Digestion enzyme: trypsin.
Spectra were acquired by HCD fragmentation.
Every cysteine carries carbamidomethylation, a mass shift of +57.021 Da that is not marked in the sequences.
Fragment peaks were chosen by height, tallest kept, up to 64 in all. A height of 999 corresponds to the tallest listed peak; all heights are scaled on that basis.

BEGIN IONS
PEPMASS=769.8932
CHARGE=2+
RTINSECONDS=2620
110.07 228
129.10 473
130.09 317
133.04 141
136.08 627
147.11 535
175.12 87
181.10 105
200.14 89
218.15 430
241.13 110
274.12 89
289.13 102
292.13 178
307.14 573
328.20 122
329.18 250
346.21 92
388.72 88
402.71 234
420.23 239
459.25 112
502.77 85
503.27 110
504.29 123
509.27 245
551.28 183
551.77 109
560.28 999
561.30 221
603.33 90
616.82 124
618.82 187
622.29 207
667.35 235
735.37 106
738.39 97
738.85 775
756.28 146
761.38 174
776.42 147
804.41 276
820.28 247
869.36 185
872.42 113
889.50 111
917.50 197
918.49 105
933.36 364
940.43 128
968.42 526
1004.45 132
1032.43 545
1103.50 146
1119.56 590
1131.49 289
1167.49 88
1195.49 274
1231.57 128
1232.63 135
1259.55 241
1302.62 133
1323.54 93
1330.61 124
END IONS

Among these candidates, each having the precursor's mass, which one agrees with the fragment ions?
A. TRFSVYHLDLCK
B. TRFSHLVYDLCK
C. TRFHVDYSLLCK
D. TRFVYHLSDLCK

Best fit: D
Looking at matched b and y ions, we get 8 for A, 8 for B, 7 for C and 17 for D.

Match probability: 0.99
Annotated peaks: 110.07 immonium H, 129.10 y1-18, 130.09 y1-17, 133.04 immonium C(cam), 136.08 immonium Y, 147.11 y1, 241.13 b2-17, 274.12 int LC, 289.13 y2-18, 307.14 y2, 402.71 b6(2+), 420.23 y3, 459.25 b7(2+), 502.77 b8(2+), 504.29 b4, 551.28 b9-18(2+), 551.77 b9-17(2+), 560.28 b9(2+), 616.82 b10(2+), 622.29 y5, 667.35 b5, 735.37 y6, 761.38 precursor-17(2+), 776.42 a6, 804.41 b6, 872.42 y7, 889.50 a7, 917.50 b7, 1119.56 b9, 1232.63 b10